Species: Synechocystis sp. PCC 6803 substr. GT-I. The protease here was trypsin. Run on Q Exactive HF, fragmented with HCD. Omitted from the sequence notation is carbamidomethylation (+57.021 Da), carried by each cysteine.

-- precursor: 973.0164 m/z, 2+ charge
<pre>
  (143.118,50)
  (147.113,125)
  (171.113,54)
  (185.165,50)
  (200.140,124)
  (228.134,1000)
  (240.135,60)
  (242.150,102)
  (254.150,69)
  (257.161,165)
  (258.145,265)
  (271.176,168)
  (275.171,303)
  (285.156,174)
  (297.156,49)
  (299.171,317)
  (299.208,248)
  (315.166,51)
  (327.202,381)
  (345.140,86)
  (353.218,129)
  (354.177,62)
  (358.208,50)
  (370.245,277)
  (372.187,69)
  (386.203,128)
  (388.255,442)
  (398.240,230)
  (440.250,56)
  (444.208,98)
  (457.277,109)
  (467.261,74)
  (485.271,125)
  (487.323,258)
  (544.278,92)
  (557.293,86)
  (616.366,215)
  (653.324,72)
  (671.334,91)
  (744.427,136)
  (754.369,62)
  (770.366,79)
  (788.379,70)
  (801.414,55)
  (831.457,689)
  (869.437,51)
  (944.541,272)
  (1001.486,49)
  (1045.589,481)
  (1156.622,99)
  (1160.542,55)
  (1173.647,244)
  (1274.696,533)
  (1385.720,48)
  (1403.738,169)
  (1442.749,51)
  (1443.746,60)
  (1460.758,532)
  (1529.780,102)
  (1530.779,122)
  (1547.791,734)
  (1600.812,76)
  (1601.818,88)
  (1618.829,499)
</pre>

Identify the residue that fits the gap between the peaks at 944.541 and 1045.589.
A difference of 101.048 is observed; it matches threonine (T), residue mass 101.048.

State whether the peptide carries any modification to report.
No, none to report.

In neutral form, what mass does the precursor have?
By the relation M = (m/z − 1.00728) × 2, M is 1944.018 Da.

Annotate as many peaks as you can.
147.113: y1; 275.171: y2; 388.255: y3; 487.323: y4; 616.366: y5; 744.427: y6; 831.457: y7; 944.541: y8; 1045.589: y9; 1173.647: y10; 1274.696: y11; 1403.738: y12; 1460.758: y13; 1547.791: y14; 1618.829: y15; 228.134: b3; 327.202: b4; 398.240: b5; 485.271: b6; 671.334: b8; 1001.486: b11; 257.161: y2-18; 258.145: y2-17; 370.245: y3-18; 1156.622: y10-17; 1385.720: y12-18; 1442.749: y13-18; 1529.780: y14-18; 1600.812: y15-18; 467.261: b6-18; 653.324: b8-18; 754.369: b9-18; 200.140: a3; 299.208: a4; 457.277: a6; 143.118: int. GI-28; 171.113: int. GI; 242.150: int. IQ; 315.166: int. VASG; 345.140: int. SQE; 444.208: int. SQEV; 1443.746: y13-18 iso1; 1530.779: y14-18 iso1; 1601.818: y15-18 iso1

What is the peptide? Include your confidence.
GGIVASGETQTLSQEVIQK
Certainty: 99%
Alternatives: n/a

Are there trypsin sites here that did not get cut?
Count: 0.

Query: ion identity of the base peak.
m/z 228.134 is b3: the first 3 residues (GGI), charge 1+.

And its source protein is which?
High-affinity branched-chain amino acid transport ATP-binding protein (braG or livF, Q55753), residues 227 to 245.

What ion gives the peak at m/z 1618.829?
Assignment for m/z 1618.829: y15, i.e. the last 15 residues (ASGETQTLSQEVIQK), charge 1+.